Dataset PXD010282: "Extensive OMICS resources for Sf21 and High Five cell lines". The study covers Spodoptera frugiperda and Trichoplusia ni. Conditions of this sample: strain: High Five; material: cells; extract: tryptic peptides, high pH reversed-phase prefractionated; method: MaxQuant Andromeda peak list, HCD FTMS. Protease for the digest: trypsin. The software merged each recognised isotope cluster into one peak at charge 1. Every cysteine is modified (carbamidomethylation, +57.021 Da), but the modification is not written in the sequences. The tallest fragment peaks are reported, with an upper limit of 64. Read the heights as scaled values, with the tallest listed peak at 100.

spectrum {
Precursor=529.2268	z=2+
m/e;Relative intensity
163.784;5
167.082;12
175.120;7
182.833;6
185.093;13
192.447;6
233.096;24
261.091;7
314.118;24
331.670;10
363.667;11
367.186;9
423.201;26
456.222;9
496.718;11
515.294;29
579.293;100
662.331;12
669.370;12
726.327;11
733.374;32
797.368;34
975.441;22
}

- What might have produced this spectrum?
  EMAM(ox)GVM(ox)TR
Probability: 99%

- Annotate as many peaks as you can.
  y1 175.120
a2 233.096
b2 261.091
b3-H2O 314.118
y6-CH4SO(2+) 331.670
y6(2+) 363.667
y3 423.201
y5-CH4SO 515.294
y5 579.293
y6-CH4SO 662.331
y6 726.327
y7 797.368

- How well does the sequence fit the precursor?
  From the calculated m/z, 529.2274, an error of -1.1 ppm follows.

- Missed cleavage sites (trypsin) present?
  Missed sites: 0.

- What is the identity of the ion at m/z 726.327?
  m/z 726.327 is y6: the last 6 residues (MGVMTR), charge 1+.

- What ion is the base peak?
  m/z 579.293: y5, the last 5 residues (GVMTR), charge 1+.